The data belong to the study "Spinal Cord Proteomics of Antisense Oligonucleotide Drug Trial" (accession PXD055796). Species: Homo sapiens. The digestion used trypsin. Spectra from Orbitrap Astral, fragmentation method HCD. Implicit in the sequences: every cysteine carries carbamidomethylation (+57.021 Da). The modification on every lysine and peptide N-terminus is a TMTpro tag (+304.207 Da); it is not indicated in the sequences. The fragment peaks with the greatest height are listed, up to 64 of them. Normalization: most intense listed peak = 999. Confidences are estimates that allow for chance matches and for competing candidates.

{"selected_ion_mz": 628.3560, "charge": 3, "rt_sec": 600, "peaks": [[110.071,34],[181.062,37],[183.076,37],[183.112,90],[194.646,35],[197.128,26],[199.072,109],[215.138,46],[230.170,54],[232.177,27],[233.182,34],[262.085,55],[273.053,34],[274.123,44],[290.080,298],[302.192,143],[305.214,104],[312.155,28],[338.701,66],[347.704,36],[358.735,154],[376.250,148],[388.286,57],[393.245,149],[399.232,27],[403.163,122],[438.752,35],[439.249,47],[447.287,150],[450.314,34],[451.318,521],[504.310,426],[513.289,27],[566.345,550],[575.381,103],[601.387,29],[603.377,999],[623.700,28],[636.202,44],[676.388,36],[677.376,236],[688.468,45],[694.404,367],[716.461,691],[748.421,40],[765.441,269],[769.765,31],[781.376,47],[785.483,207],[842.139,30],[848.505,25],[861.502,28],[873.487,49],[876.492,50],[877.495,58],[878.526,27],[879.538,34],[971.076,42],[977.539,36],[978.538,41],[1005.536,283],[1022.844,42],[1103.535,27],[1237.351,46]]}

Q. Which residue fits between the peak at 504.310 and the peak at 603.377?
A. Between the peaks lies a gap of 99.067, matching valine (V), for which the residue mass is 99.068.

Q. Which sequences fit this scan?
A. AAGVLCELAQDK (0.99)

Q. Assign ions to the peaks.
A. 603.377 -> b4; 716.461 -> b5; 566.345 -> y2; 451.318 -> y1; 504.310 -> b3; 694.404 -> y3; 290.080 -> internal CE; 1005.536 -> b7; 765.441 -> y4; 677.376 -> y3-NH3; 447.287 -> b2; 376.250 -> b1; 403.163 -> internal LCE; 305.214 -> tag ion; 575.381 -> a4; 338.701 -> y3-H2O^2+; 262.085 -> internal CE-CO; 876.492 -> b6; 688.468 -> a5; 274.123 -> internal LC; 978.538 -> a7 isotope; 748.421 -> y4-NH3; 676.388 -> y3-H2O; 977.539 -> a7; 347.704 -> y3^2+; 861.502 -> y5-NH3; 878.526 -> y5

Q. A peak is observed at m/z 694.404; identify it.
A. That peak, m/z 694.404, is y3: the last 3 residues (QDK), charge 1+.

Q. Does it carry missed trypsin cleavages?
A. No site was missed.

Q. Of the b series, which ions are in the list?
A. b1, b2, b3, b4, b5, b6 and b7.